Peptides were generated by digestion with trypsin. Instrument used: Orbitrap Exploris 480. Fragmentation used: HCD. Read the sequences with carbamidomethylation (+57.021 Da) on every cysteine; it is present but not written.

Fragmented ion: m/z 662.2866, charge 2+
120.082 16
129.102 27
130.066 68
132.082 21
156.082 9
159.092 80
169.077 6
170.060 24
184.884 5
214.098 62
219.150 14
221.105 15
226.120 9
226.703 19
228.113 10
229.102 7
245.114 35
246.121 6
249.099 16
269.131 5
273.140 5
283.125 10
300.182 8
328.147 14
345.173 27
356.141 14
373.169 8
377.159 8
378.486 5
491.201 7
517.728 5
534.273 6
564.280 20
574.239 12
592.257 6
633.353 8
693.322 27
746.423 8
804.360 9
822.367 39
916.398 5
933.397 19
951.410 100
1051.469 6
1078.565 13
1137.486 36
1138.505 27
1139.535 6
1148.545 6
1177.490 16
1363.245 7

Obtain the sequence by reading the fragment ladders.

The precursor's neutral mass is 1322.559 Da, given m/z 662.2866 and charge 2+.

y series from the C-terminal end, starting value H2O + H+ (19.018):
y2 245.114: +226.096 = a gap that fits E + P (order open)
y4 564.280: +319.166 = a gap that fits R + Y (order open)
y5 693.322: +129.042 = E
y6 822.367: +129.045 = E
y7 951.410: +129.043 = E
y8 1137.486: +186.076 = W
Whole peptide (MH+) minus the last y ion: 186.08 = W

b ladder from the N-terminus, baseline proton = 1.007:
b2 373.169: +372.162 = a gap consistent with W + W
b 916.398: +543.229 = a gap of unknown composition
Gap between the last b ion and the whole peptide (MH+, less water): 389.16 = a gap of unknown composition

Given the precursor mass, the b ion at 916.398 and the y ion at 564.280 break bonds that are 156.10 apart: R
Given the precursor mass, the b ion at 916.398 and the y ion at 245.114 break bonds that are 163.06 apart: Y

Sequence with mass gaps: WWEEERY(226.096 Da).

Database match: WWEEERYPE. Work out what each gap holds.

Gap 226.096 -> PE (226.095)
Total: 1322.557 Da calculated, 1322.559 Da from the precursor.

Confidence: confident, 99%
Fragment assignments: y2 = 245.114, y4 = 564.280, y5 = 693.322, y6 = 822.367, y7 = 951.410, y8 = 1137.486, b2 = 373.169, b6 = 916.398, y6-H2O = 804.360, y7-H2O = 933.397, a2 = 345.173, imm W = 159.092